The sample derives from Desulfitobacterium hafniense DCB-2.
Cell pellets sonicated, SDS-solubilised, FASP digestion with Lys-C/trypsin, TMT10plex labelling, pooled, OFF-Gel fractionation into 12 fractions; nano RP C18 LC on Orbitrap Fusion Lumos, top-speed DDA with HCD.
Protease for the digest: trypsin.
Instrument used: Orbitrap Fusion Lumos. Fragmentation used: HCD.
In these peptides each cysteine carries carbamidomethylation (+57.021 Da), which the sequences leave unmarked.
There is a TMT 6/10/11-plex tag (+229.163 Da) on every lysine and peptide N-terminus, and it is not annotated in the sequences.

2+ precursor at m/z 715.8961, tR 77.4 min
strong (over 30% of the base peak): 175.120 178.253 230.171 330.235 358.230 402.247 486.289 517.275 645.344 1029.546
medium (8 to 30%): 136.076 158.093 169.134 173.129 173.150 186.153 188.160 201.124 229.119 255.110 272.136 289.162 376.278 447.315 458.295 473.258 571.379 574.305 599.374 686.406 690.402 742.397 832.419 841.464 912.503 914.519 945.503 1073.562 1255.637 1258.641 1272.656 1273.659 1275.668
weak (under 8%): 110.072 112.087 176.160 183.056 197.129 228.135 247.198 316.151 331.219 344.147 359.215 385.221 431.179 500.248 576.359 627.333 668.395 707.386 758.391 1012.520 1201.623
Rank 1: QQISLDDLNR 99%
PTMs: only the fixed ones
Chemical formula: C57[13C]4H104N17[15N]O21
Precursor mass error: +3.4 ppm
Intensity explained: 65%
Source protein: DUF3800 domain-containing protein (Dhaf_2004, B8FRC6)
Protein's organism: Desulfitobacterium hafniense
Residues the ladder does not order: L5-D6
Peak assignments:
| m/z | ion |
|---|---|
| 175.120 | y1 |
| 289.162 | y2 |
| 402.247 | y3 |
| 517.275 | y4 |
| 832.419 | y7 |
| 945.503 | y8 |
| 473.258 | y8++ |
| 1073.562 | y9 |
| 358.230 | b1 |
| 486.289 | b2 |
| 599.374 | b3 |
| 686.406 | b4 |
| 914.519 | b6 |
| 1029.546 | b7 |
| 158.093 | y1-NH3 |
| 272.136 | y2-NH3 |
| 385.221 | y3-NH3 |
| 500.248 | y4-NH3 |
| 668.395 | b4-H2O |
| 1012.520 | b7-NH3 |
| 330.235 | a1 |
| 458.295 | a2 |
| 571.379 | a3 |
| 707.386 | precursor-NH3++ |
| 173.129 | IS-CO internal |
| 201.124 | IS internal |
| 228.135 | LN internal |
| 229.119 | LD internal |
| 316.151 | SLD internal |
| 344.147 | LDD internal |
| 431.179 | SLDD internal |
| 112.087 | immonium R-NH3 |
| 230.171 | cleaved tag |